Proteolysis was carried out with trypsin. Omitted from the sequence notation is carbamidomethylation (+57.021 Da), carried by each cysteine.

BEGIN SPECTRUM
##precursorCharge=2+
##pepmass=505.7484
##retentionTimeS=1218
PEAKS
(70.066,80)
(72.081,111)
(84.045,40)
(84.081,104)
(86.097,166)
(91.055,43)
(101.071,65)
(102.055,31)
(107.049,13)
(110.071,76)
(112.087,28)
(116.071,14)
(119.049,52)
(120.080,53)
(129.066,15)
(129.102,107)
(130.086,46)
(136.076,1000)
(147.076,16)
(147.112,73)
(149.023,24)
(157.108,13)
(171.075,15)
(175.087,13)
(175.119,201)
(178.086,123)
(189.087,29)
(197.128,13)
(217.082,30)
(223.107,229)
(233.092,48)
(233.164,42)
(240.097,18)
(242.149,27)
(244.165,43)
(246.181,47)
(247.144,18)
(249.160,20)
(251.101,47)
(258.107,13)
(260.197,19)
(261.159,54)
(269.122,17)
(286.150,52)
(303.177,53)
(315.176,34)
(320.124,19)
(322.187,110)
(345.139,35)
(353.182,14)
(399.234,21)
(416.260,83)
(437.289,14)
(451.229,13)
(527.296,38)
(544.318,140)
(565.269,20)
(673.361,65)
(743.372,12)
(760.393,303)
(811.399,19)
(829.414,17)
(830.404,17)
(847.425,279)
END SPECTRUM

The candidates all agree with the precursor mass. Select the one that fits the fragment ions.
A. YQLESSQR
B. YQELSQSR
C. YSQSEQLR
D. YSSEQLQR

Answer: D
A count of matched b and y ions gives 3 for A, 2 for B, 5 for C and 8 for D.

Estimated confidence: 99%
Assignments: 84.045 immonium E-H2O, 86.097 immonium L/I, 101.071 immonium Q, 102.055 immonium E, 112.087 immonium R-NH3, 136.076 immonium Y, 157.108 y1-H2O, 175.119 y1, 189.087 SE-CO internal, 217.082 SE internal, 223.107 a2, 233.092 b2-H2O, 240.097 EQ-H2O internal, 242.149 QL internal, 251.101 b2, 258.107 EQ internal, 286.150 y2-NH3, 303.177 y2, 320.124 b3-H2O, 345.139 SEQ internal, 399.234 y3-NH3, 416.260 y3, 527.296 y4-NH3, 544.318 y4, 673.361 y5, 743.372 y6-NH3, 760.393 y6, 829.414 y7-H2O, 830.404 y7-NH3, 847.425 y7